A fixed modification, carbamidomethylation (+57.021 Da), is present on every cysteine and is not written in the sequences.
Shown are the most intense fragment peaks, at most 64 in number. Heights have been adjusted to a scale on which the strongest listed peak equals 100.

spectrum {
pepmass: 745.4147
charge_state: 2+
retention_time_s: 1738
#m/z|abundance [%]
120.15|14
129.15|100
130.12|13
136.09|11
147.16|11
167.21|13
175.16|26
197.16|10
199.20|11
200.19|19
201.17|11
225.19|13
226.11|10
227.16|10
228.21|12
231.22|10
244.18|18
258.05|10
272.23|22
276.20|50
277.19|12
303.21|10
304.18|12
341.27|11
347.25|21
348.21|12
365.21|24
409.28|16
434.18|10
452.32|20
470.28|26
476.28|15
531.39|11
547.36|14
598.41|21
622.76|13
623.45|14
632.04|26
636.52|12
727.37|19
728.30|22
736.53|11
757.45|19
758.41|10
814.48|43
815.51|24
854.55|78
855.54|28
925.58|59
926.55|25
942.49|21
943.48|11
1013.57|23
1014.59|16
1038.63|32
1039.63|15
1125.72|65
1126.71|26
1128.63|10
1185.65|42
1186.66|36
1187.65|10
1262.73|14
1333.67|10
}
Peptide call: NIHSLAPQVVNAAR - 99%
Molecular formula: C64H108N22O19
Bonds covered: 7 of 13
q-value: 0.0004
From protein: ILEI/PANDER domain-containing protein (A0A913XWV2)
Residues: 482-495
Protein's organism: Exaiptasia diaphana
Measured neutral mass: 1488.815 Da
Order not fixed by the main ion series: N1-I2, Q8-A13
Annotated peaks: [(175.16, "y1"), (200.19, "a2"), (228.21, "b2"), (347.25, "b3-H2O"), (365.21, "b3"), (434.18, "b4-H2O"), (452.32, "b4"), (547.36, "b5-H2O"), (632.04, "y12^2+"), (636.52, "b6"), (736.53, "p-H2O^2+"), (757.45, "y7"), (758.41, "y7 M+1"), (854.55, "y8"), (855.54, "y8 M+1"), (925.58, "y9"), (926.55, "y9 M+1"), (942.49, "b9-H2O"), (943.48, "b9-H2O M+1"), (1038.63, "y10"), (1039.63, "y10 M+1"), (1125.72, "y11"), (1126.71, "y11 M+1"), (1262.73, "y12")]

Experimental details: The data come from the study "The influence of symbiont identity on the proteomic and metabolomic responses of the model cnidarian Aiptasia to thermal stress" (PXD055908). Organism: Exaiptasia diaphana. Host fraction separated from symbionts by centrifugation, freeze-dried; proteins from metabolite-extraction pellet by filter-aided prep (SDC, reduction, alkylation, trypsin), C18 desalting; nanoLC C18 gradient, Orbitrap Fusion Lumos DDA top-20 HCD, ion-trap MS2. Cleavage enzyme: trypsin. MS/MS on Orbitrap Fusion Lumos, fragmentation by HCD. Expect fragment mass errors of up to 0.5 m/z.